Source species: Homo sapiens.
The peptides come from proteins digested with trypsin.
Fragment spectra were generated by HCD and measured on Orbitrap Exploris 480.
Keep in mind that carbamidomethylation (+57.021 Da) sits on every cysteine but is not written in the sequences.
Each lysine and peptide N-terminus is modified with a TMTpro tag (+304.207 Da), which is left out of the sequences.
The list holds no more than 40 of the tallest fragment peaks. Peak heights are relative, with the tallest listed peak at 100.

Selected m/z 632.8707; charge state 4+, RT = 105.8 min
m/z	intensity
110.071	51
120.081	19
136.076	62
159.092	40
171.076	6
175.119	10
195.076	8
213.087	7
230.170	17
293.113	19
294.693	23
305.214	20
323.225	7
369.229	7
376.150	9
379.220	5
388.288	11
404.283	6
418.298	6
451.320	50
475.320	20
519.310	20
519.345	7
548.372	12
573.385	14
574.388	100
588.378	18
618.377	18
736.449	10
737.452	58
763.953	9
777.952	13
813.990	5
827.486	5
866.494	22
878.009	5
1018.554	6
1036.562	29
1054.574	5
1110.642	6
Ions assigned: 451.320 y1 | 588.378 y2 | 294.693 y2++ | 404.283 b1 | 519.310 b2 | 618.377 b3 | 777.952 b12++ | 827.486 b13++ | 878.009 b14++ | 379.220 y3-NH3++ | 1054.574 y16-NH3++ | 110.071 imm. H | 120.081 imm. F | 159.092 imm. W | 305.214 whole tag
Best hit: VDVPFIGRPTPAVTWHK
ID confidence: 0.99
Modified residues: only the fixed ones | Monoisotopic mass: 2527.4560 Da | Precursor error: -0.9 ppm | Bonds covered: 8 of 16 | Source protein: Titin (TTN, Q8WZ42) | Location: 23094-23110 | Protein's organism: Homo sapiens | Measured neutral mass: 2527.454 Da